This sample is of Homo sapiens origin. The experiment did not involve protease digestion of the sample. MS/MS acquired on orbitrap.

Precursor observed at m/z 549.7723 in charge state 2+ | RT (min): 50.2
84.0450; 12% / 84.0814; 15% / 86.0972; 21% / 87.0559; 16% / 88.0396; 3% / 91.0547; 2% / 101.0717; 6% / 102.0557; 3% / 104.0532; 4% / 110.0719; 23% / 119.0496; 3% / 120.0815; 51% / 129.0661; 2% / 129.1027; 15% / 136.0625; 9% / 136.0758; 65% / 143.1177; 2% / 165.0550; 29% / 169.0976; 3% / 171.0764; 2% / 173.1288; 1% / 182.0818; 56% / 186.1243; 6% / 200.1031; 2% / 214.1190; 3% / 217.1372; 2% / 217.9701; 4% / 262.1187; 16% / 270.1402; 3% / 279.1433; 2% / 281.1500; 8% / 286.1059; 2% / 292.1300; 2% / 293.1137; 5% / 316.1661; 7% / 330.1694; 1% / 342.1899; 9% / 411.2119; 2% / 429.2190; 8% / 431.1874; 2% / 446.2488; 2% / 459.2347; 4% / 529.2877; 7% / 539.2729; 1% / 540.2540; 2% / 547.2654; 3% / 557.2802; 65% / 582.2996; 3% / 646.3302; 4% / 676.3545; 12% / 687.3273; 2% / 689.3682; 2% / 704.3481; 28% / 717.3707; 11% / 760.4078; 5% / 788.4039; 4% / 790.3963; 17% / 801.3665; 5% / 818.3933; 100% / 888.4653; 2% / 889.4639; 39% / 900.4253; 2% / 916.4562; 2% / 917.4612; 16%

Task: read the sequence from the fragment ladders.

The precursor ion (m/z 549.7723, charge 2+) has a neutral mass of 1097.530 Da.

b ladder, starting at 1.007 for a proton, read from the N-terminus:
b(n) 342.1899: +341.1826 = a stretch that the mass alone does not identify
b(n) 429.2190: +87.0291 = S
b(n) 557.2802: +128.0612 = Q
b(n) 704.3481: +147.0679 = F
b(n) 818.3933: +114.0452 = N
b(n) 917.4612: +99.0679 = V
Last b ion to MH+ minus water: 163.07 = Y

These singly charged ions give only part of the sequence: [341.1826]SQFNVY.

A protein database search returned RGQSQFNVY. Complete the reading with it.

341.1826 Da is RGQ, whose residues add up to 341.181.
Whole peptide: calculated 1097.525 Da, measured 1097.530.

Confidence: confident, 99%
Fragment ions:
182.0818  y1
281.1500  y2
342.1899  b3
429.2190  b4
557.2802  b5
279.1433  b5²⁺
704.3481  b6
818.3933  b7
917.4612  b8
459.2347  b8²⁺
411.2119  b4-H2O
539.2729  b5-H2O
540.2540  b5-NH3
270.1402  b5-H2O²⁺
687.3273  b6-NH3
801.3665  b7-NH3
529.2877  a5
676.3545  a6
790.3963  a7
889.4639  a8
186.1243  int NV-CO
214.1190  int NV
262.1187  int FN
84.0450  imm. Q-NH3
87.0559  imm. N
101.0717  imm. Q
120.0815  imm. F
136.0758  imm. Y